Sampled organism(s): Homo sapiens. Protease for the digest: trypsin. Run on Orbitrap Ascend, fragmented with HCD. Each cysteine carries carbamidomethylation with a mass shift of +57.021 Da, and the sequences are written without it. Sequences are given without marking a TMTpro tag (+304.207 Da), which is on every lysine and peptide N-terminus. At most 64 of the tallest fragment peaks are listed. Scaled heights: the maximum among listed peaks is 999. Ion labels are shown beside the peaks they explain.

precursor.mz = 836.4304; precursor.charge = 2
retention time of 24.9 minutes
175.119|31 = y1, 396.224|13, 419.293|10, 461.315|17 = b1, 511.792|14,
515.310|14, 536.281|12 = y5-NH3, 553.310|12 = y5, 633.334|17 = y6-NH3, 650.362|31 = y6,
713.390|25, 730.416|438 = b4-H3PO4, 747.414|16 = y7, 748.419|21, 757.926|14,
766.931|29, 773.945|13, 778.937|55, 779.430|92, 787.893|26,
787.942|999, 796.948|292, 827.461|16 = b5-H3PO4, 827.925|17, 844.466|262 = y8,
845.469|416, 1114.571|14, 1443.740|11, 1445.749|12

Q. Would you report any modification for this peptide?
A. Yes, this peptide has phosphorylation on T4.

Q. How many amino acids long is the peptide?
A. Number of residues: 12.

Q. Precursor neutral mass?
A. The expression (m/z − 1.00728) × 2 evaluates to 1670.846 Da.

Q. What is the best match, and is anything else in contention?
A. REGT[Phospho]PPPPPPSR (99%)

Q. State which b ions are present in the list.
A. b1.